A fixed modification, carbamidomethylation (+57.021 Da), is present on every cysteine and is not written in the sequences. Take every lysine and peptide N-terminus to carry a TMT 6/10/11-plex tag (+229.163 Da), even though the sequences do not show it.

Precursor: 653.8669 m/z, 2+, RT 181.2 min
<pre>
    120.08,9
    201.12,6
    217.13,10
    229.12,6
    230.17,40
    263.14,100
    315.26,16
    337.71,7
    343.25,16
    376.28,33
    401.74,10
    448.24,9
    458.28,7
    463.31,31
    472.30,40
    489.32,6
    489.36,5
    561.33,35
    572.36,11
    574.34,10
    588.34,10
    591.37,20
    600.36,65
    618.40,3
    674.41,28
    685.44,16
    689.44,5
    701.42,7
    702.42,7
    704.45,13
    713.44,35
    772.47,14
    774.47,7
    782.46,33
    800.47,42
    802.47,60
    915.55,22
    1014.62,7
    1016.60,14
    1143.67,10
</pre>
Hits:
#1 IEQLSPFPF - likely
#2 LEQISPFPF - unlikely
Mass alone cannot separate the I and L versions.
Observed mass: 1305.719 Da
Annotated peaks (top candidate):
<pre>
    120.08,9 = F immonium
    201.12,6 = internal-LS
    217.13,10 = n/a
    229.12,6 = n/a
    230.17,40 = tag ion
    263.14,100 = y2
    315.26,16 = a1
    337.71,7 = n/a
    343.25,16 = b1
    376.28,33 = n/a
    401.74,10 = n/a
    448.24,9 = n/a
    458.28,7 = n/a
    463.31,31 = n/a
    472.30,40 = b2
    489.32,6 = n/a
    489.36,5 = n/a
    561.33,35 = n/a
    572.36,11 = a3
    574.34,10 = n/a
    588.34,10 = n/a
    591.37,20 = n/a
    600.36,65 = b3
    618.40,3 = n/a
    674.41,28 = n/a
    685.44,16 = a4
    689.44,5 = n/a
    701.42,7 = n/a
    702.42,7 = n/a
    704.45,13 = n/a
    713.44,35 = b4
    772.47,14 = n/a
    774.47,7 = n/a
    782.46,33 = b5-18
    800.47,42 = b5
    802.47,60 = n/a
    915.55,22 = n/a
    1014.62,7 = n/a
    1016.60,14 = n/a
    1143.67,10 = n/a
</pre>

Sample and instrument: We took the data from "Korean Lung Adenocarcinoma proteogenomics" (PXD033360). The analysed material came from Homo sapiens. Sample details: material: lung tissue; clinical group: never-smoker lung adenocarcinoma without EGFR or ALK alteration; extract: tryptic peptides, high-pH reversed-phase fraction, global proteome; fraction: 13. The peptides result from digestion with trypsin. Spectra from Q Exactive, fragmentation method HCD.